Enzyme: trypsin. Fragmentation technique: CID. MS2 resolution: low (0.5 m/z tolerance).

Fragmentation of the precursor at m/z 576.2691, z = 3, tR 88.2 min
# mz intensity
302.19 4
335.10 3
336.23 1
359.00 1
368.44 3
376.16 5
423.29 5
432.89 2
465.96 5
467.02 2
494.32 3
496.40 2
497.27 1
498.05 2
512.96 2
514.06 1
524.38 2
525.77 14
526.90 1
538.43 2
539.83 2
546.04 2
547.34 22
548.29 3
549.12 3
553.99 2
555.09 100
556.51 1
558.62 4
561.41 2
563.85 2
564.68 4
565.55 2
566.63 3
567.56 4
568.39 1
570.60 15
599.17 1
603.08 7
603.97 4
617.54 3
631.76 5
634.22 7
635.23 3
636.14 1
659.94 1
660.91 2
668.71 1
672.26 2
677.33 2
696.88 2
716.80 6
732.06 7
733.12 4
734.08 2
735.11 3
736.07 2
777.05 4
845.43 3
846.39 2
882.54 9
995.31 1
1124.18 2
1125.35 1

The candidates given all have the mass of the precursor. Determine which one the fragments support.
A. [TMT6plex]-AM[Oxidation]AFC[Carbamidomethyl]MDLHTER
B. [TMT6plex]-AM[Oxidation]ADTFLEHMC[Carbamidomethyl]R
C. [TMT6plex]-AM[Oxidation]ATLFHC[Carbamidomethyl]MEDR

It's B: [TMT6plex]-AM[Oxidation]ADTFLEHMC[Carbamidomethyl]R.

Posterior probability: 0.99
Ions assigned:
* 335.10 = y2
* 465.96 = y3
* 603.08 = y4
* 302.19 = y4(2+)
* 732.06 = y5
* 845.43 = y6
* 423.29 = y6(2+)
* 547.34 = y8(2+)
* 634.22 = b4
* 735.11 = b5
* 882.54 = b6
* 696.88 = b10(2+)
* 570.60 = precursor-H2O(3+)
* 467.02 = y3 13C
* 635.23 = b4 13C
* 733.12 = y5 13C
* 846.39 = y6 13C